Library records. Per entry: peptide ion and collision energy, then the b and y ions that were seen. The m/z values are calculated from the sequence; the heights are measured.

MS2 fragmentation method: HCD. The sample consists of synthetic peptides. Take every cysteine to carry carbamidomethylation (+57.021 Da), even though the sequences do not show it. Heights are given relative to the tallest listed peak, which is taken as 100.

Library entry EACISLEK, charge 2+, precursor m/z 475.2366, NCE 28
    m/z = 147.113, h = 13, ion = y1
    m/z = 201.087, h = 6, ion = b2
    m/z = 238.639, h = 1, ion = y4^2+
    m/z = 276.155, h = 16, ion = y2
    m/z = 295.181, h = 1, ion = y5^2+
    m/z = 361.118, h = 4, ion = b3
    m/z = 375.197, h = 29, ion = y6^2+
    m/z = 389.239, h = 12, ion = y3
    m/z = 410.715, h = 3, ion = y7^2+
    m/z = 476.271, h = 100, ion = y4
    m/z = 561.234, h = 1, ion = b5
    m/z = 589.356, h = 38, ion = y5
    m/z = 674.318, h = 1, ion = b6
    m/z = 749.386, h = 23, ion = y6
    m/z = 820.423, h = 3, ion = y7

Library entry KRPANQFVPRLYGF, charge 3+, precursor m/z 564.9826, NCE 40
    m/z = 166.086, h = 25, ion = y1
    m/z = 223.108, h = 10, ion = y2
    m/z = 227.150, h = 1, ion = b4^2+
    m/z = 284.172, h = 12, ion = b5^2+
    m/z = 285.203, h = 11, ion = b2
    m/z = 348.201, h = 11, ion = b6^2+
    m/z = 376.708, h = 3, ion = y6^2+
    m/z = 386.171, h = 2, ion = y3
    m/z = 421.735, h = 5, ion = b7^2+
    m/z = 426.242, h = 1, ion = y7^2+
    m/z = 453.293, h = 6, ion = b4
    m/z = 471.269, h = 1, ion = b8^2+
    m/z = 499.255, h = 1, ion = y4
    m/z = 567.336, h = 18, ion = b5
    m/z = 597.846, h = 7, ion = b10^2+
    m/z = 654.388, h = 1, ion = b11^2+
    m/z = 655.356, h = 4, ion = y5
    m/z = 656.346, h = 1, ion = y11^2+
    m/z = 695.395, h = 17, ion = b6
    m/z = 735.920, h = 1, ion = b12^2+
    m/z = 752.409, h = 100, ion = y6
    m/z = 764.431, h = 2, ion = b13^2+
    m/z = 782.923, h = 1, ion = y13^2+
    m/z = 842.463, h = 8, ion = b7
    m/z = 851.477, h = 19, ion = y7
    m/z = 941.532, h = 2, ion = b8
    m/z = 998.546, h = 9, ion = y8
    m/z = 1126.604, h = 1, ion = y9

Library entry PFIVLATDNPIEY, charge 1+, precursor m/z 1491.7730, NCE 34
    m/z = 245.128, h = 81, ion = b2
    m/z = 311.124, h = 3, ion = y2
    m/z = 358.213, h = 100, ion = b3
    m/z = 457.281, h = 65, ion = b4
    m/z = 521.261, h = 10, ion = y4
    m/z = 570.365, h = 24, ion = b5
    m/z = 635.304, h = 2, ion = y5
    m/z = 641.402, h = 16, ion = b6
    m/z = 742.450, h = 2, ion = b7
    m/z = 857.477, h = 8, ion = b8
    m/z = 971.520, h = 4, ion = b9
    m/z = 1068.572, h = 2, ion = b10

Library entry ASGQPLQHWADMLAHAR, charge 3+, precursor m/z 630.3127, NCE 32
    m/z = 159.076, h = 22, ion = b2
    m/z = 175.119, h = 9, ion = y1
    m/z = 216.098, h = 1, ion = b3
    m/z = 246.156, h = 4, ion = y2
    m/z = 344.156, h = 9, ion = b4
    m/z = 349.692, h = 1, ion = y6^2+
    m/z = 383.215, h = 6, ion = y3
    m/z = 407.205, h = 4, ion = y7^2+
    m/z = 454.252, h = 17, ion = y4
    m/z = 535.764, h = 1, ion = y9^2+
    m/z = 567.336, h = 9, ion = y5
    m/z = 596.281, h = 1, ion = b11^2+
    m/z = 604.293, h = 17, ion = y10^2+
    m/z = 668.322, h = 8, ion = y11^2+
    m/z = 698.377, h = 13, ion = y6
    m/z = 724.864, h = 8, ion = y12^2+
    m/z = 773.391, h = 100, ion = y13^2+
    m/z = 813.404, h = 13, ion = y7
    m/z = 822.391, h = 1, ion = b15^2+
    m/z = 857.910, h = 2, ion = b16^2+
    m/z = 865.931, h = 14, ion = y15^2+
    m/z = 884.441, h = 22, ion = y8
    m/z = 909.447, h = 5, ion = y16^2+
    m/z = 1070.520, h = 18, ion = y9
    m/z = 1207.579, h = 13, ion = y10

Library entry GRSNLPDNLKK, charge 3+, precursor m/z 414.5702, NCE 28
    m/z = 147.113, h = 5, ion = y1
    m/z = 208.106, h = 2, ion = b4^2+
    m/z = 214.130, h = 1, ion = b2
    m/z = 251.671, h = 2, ion = y4^2+
    m/z = 264.648, h = 2, ion = b5^2+
    m/z = 275.208, h = 7, ion = y2
    m/z = 301.162, h = 2, ion = b3
    m/z = 357.711, h = 26, ion = y6^2+
    m/z = 388.292, h = 3, ion = y3
    m/z = 415.205, h = 100, ion = b4
    m/z = 502.335, h = 10, ion = y4
    m/z = 528.289, h = 35, ion = b5
    m/z = 617.362, h = 18, ion = y5
    m/z = 714.414, h = 58, ion = y6
    m/z = 740.369, h = 4, ion = b7
    m/z = 854.411, h = 2, ion = b8
    m/z = 967.496, h = 1, ion = b9

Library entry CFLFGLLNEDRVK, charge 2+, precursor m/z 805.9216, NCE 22
    m/z = 147.113, h = 24, ion = y1
    m/z = 246.181, h = 13, ion = y2
    m/z = 308.106, h = 63, ion = b2
    m/z = 402.282, h = 47, ion = y3
    m/z = 421.190, h = 96, ion = b3
    m/z = 517.309, h = 14, ion = y4
    m/z = 568.259, h = 22, ion = b4
    m/z = 595.830, h = 18, ion = y10^2+
    m/z = 625.280, h = 14, ion = b5
    m/z = 646.352, h = 13, ion = y5
    m/z = 652.372, h = 35, ion = y11^2+
    m/z = 683.335, h = 11, ion = b11^2+
    m/z = 732.869, h = 21, ion = b12^2+
    m/z = 738.364, h = 36, ion = b6
    m/z = 760.395, h = 62, ion = y6
    m/z = 851.448, h = 21, ion = b7
    m/z = 873.479, h = 58, ion = y7
    m/z = 986.563, h = 18, ion = y8
    m/z = 1043.584, h = 100, ion = y9
    m/z = 1190.653, h = 80, ion = y10
    m/z = 1209.561, h = 17, ion = b10
    m/z = 1303.737, h = 39, ion = y11

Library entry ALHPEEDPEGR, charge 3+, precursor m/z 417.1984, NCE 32
    m/z = 175.119, h = 10, ion = y1
    m/z = 185.128, h = 2, ion = b2
    m/z = 229.622, h = 64, ion = y4^2+
    m/z = 232.140, h = 54, ion = y2
    m/z = 274.645, h = 2, ion = b5^2+
    m/z = 287.135, h = 1, ion = y5^2+
    m/z = 322.187, h = 70, ion = b3
    m/z = 339.166, h = 1, ion = b6^2+
    m/z = 361.183, h = 58, ion = y3
    m/z = 396.680, h = 1, ion = b7^2+
    m/z = 419.240, h = 2, ion = b4
    m/z = 458.236, h = 100, ion = y4
    m/z = 464.704, h = 1, ion = y8^2+
    m/z = 533.233, h = 1, ion = y9^2+
    m/z = 538.238, h = 1, ion = b10^2+
    m/z = 548.283, h = 19, ion = b5
    m/z = 573.263, h = 4, ion = y5
    m/z = 677.325, h = 14, ion = b6
    m/z = 702.305, h = 1, ion = y6
    m/z = 792.352, h = 12, ion = b7
    m/z = 831.348, h = 1, ion = y7
    m/z = 889.405, h = 1, ion = b8
    m/z = 928.401, h = 3, ion = y8

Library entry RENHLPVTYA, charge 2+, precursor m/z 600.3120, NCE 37
    m/z = 253.118, h = 16, ion = y2
    m/z = 286.151, h = 2, ion = b2
    m/z = 325.672, h = 39, ion = b5^2+
    m/z = 354.166, h = 4, ion = y3
    m/z = 374.198, h = 21, ion = b6^2+
    m/z = 400.194, h = 6, ion = b3
    m/z = 423.733, h = 9, ion = b7^2+
    m/z = 474.257, h = 1, ion = b8^2+
    m/z = 522.261, h = 1, ion = y9^2+
    m/z = 537.253, h = 65, ion = b4
    m/z = 550.287, h = 4, ion = y5
    m/z = 650.337, h = 100, ion = b5
    m/z = 747.390, h = 1, ion = b6
    m/z = 846.458, h = 7, ion = b7
    m/z = 947.506, h = 5, ion = b8

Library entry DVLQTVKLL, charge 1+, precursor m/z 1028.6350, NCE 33
    m/z = 132.102, h = 2, ion = y1
    m/z = 215.103, h = 69, ion = b2
    m/z = 245.186, h = 6, ion = y2
    m/z = 328.187, h = 74, ion = b3
    m/z = 373.281, h = 90, ion = y3
    m/z = 456.245, h = 51, ion = b4
    m/z = 472.349, h = 19, ion = y4
    m/z = 557.293, h = 100, ion = b5
    m/z = 573.397, h = 17, ion = y5
    m/z = 656.361, h = 26, ion = b6
    m/z = 701.456, h = 7, ion = y6
    m/z = 784.456, h = 5, ion = b7
    m/z = 814.540, h = 8, ion = y7
    m/z = 897.540, h = 90, ion = b8
    m/z = 913.608, h = 3, ion = y8

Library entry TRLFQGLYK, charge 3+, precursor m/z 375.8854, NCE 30
    m/z = 147.113, h = 97, ion = y1
    m/z = 258.156, h = 98, ion = b2
    m/z = 310.176, h = 100, ion = y2
    m/z = 371.240, h = 100, ion = b3
    m/z = 423.260, h = 13, ion = y3
    m/z = 480.282, h = 82, ion = y4
    m/z = 518.309, h = 88, ion = b4
    m/z = 608.340, h = 7, ion = y5
    m/z = 646.367, h = 2, ion = b5
    m/z = 703.389, h = 11, ion = b6

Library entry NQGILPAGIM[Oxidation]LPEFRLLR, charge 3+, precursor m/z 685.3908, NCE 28
    m/z = 175.119, h = 2, ion = y1
    m/z = 243.109, h = 31, ion = b2
    m/z = 300.130, h = 21, ion = b3
    m/z = 413.214, h = 16, ion = b4
    m/z = 526.298, h = 4, ion = b5
    m/z = 652.381, h = 1, ion = y10^2+
    m/z = 680.892, h = 3, ion = y11^2+
    m/z = 716.411, h = 2, ion = y12^2+
    m/z = 764.937, h = 100, ion = y13^2+
    m/z = 821.479, h = 56, ion = y14^2+
    m/z = 878.021, h = 11, ion = y15^2+
    m/z = 906.532, h = 64, ion = y16^2+

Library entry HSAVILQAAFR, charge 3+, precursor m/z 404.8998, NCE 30
    m/z = 175.119, h = 35, ion = y1
    m/z = 225.098, h = 19, ion = b2
    m/z = 296.135, h = 19, ion = b3
    m/z = 311.190, h = 2, ion = b6^2+
    m/z = 322.187, h = 17, ion = y2
    m/z = 393.224, h = 37, ion = y3
    m/z = 395.204, h = 95, ion = b4
    m/z = 464.262, h = 96, ion = y4
    m/z = 508.288, h = 100, ion = b5
    m/z = 592.320, h = 65, ion = y5
    m/z = 621.372, h = 19, ion = b6
    m/z = 705.404, h = 15, ion = y6

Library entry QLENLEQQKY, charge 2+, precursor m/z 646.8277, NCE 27
    m/z = 182.081, h = 22, ion = y1
    m/z = 242.150, h = 39, ion = b2
    m/z = 310.176, h = 89, ion = y2
    m/z = 371.193, h = 22, ion = b3
    m/z = 404.714, h = 3, ion = y6^2+
    m/z = 438.235, h = 26, ion = y3
    m/z = 461.735, h = 2, ion = y7^2+
    m/z = 485.235, h = 14, ion = b4
    m/z = 526.256, h = 2, ion = y8^2+
    m/z = 556.291, h = 14, ion = b9^2+
    m/z = 566.293, h = 36, ion = y4
    m/z = 582.798, h = 3, ion = y9^2+
    m/z = 598.320, h = 9, ion = b5
    m/z = 695.336, h = 88, ion = y5
    m/z = 727.362, h = 9, ion = b6
    m/z = 808.420, h = 39, ion = y6
    m/z = 855.421, h = 7, ion = b7
    m/z = 922.463, h = 59, ion = y7
    m/z = 983.479, h = 9, ion = b8
    m/z = 1051.505, h = 100, ion = y8
    m/z = 1164.589, h = 15, ion = y9

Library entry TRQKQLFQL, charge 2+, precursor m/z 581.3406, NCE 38
    m/z = 132.102, h = 21, ion = y1
    m/z = 257.658, h = 4, ion = b4^2+
    m/z = 258.156, h = 33, ion = b2
    m/z = 260.160, h = 22, ion = y2
    m/z = 321.688, h = 45, ion = b5^2+
    m/z = 378.230, h = 26, ion = b6^2+
    m/z = 386.215, h = 43, ion = b3
    m/z = 407.229, h = 8, ion = y3
    m/z = 451.764, h = 13, ion = b7^2+
    m/z = 514.310, h = 68, ion = b4
    m/z = 515.793, h = 8, ion = b8^2+
    m/z = 642.368, h = 100, ion = b5
    m/z = 755.452, h = 64, ion = b6
    m/z = 902.521, h = 51, ion = b7
    m/z = 1030.579, h = 7, ion = b8